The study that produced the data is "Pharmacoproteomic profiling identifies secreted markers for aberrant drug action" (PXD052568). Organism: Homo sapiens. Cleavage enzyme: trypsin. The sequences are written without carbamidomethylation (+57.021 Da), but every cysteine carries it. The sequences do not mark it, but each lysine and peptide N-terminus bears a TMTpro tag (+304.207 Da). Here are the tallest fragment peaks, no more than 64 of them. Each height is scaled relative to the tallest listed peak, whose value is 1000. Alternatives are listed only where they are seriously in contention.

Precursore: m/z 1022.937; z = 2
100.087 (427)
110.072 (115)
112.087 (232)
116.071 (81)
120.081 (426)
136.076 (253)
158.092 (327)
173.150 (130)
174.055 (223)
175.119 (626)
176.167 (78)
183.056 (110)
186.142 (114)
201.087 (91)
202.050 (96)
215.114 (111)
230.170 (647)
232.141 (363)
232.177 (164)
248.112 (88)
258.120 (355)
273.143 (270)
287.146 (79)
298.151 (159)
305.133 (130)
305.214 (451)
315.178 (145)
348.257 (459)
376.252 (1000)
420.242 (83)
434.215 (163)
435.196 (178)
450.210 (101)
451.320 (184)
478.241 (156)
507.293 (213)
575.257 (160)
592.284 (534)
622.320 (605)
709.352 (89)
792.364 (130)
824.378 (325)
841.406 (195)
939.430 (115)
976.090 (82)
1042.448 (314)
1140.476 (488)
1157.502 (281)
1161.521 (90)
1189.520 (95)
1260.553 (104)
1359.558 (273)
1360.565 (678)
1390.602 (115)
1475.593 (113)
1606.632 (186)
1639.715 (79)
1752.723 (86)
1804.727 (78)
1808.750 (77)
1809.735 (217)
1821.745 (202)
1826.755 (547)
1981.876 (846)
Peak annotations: 175.12 -> y(1) | 232.14 -> y(2) | 376.25 -> b(1) | 507.29 -> b(2) | 622.32 -> b(3) | 709.35 -> b(4) | 824.38 -> b(5) | 1042.45 -> b(6) | 1189.52 -> b(7) | 1260.55 -> b(8) | 158.09 -> y(1)-17 | 215.11 -> y(2)-17 | 315.18 -> y(3)-64 | 478.24 -> y(4)-64 | 592.28 -> y(5)-64 | 792.36 -> y(7)-64 | 939.43 -> y(8)-64 | 1157.50 -> y(9)-64 | 1359.56 -> y(11)-64 | 348.26 -> a(1) | 1161.52 -> a(7) | 112.09 -> immonium R-17 | 120.08 -> immonium F | 136.08 -> immonium Y | 305.21 -> intact tag
Sequence: AMDSDW[Dioxidation]FAENYM[Oxidation]GR (probable)
Modified residues: dioxidation on W6 and oxidation on M12
Elemental formula: C81[13C]7H126N20[15N]2O30S2
Calculated mass: 2043.8627 Da
Intensity explained: 48%
Backbone bonds with an ion: 10 of 13
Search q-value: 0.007
From protein: Trifunctional enzyme subunit beta, mitochondrial (HADHB, P55084)
Organism: Homo sapiens
Stretches of unproven order: E9-M12